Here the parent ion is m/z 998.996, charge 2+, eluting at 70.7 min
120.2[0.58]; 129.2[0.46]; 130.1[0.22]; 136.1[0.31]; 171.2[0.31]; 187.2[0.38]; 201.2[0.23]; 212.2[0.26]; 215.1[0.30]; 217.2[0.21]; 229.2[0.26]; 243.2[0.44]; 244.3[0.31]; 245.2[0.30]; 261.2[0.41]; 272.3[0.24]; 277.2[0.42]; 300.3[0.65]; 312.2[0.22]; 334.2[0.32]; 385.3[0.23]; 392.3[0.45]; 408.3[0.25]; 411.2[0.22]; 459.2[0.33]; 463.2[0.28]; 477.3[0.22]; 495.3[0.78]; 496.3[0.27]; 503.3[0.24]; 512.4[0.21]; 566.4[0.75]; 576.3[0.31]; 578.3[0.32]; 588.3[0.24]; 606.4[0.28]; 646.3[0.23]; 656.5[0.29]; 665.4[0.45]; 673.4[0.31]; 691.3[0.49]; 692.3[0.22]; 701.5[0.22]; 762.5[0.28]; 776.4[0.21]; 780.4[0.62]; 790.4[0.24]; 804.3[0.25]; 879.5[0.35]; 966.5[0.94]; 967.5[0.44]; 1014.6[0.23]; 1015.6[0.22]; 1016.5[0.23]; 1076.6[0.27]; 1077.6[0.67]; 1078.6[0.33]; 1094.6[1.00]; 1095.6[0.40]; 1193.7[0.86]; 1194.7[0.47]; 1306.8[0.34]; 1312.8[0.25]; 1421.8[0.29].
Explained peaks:
y2 +NK: 261.2
y3 +F: 408.3
y4 +S: 495.3
y5 +A: 566.4
y6 +V: 665.4
y7 +D: 780.4
y8 +V: 879.5
y9 +S: 966.5
y10 +Q: 1094.6
y11 +V: 1193.7
y12 +L: 1306.8
y13 +D: 1421.8
b2 +IG: 171.2
b3 +E: 300.3
b5 +FE: 576.3
b6 +D: 691.3
b7 +L: 804.3
y1-H2O: 129.2
y2-H2O: 243.2
y4-H2O: 477.3
y7-H2O: 762.5
y10-H2O: 1076.6
b6-H2O: 673.4
b9-NH3: 1014.6
a3: 272.3
a7: 776.4
imm(F): 120.2
y4 iso1: 496.3
b6 iso1: 692.3
y9 iso1: 967.5
y10 iso1: 1095.6
y11 iso1: 1194.7
Call: IGEFEDLVQSVDVASFNK
Estimated confidence: 0.99
Formula: C89H137N21O31
Calculated monoisotopic mass: 1995.9789 Da
Matched intensity: 60%
Protein: Elongation factor 1-beta (A0A913X6E9)
Measured neutral mass: 1995.977 Da

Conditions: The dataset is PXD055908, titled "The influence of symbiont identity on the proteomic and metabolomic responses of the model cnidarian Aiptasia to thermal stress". Derived from Exaiptasia diaphana. Experimental condition: material: host tissue fraction (symbionts removed). The protein sample was treated with trypsin for digestion. Run on Orbitrap Fusion Lumos, fragmented with HCD. Fragment masses are of low resolution, good to about 0.5 m/z.